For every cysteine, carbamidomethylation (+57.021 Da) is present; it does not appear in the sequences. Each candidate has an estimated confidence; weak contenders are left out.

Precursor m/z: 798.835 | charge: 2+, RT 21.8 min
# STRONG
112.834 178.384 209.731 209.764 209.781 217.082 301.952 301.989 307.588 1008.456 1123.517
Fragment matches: b2 217.082, y9 1008.456
First choice: SEEENSSSQEEVSR, 0.60
Measured neutral mass: 1595.655 Da

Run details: Origin (species): Arabidopsis thaliana. Sample details: strain: Columbia-0; genotype: wild type. Enzyme used for proteolysis: trypsin. Instrument: Q Exactive HF, HCD.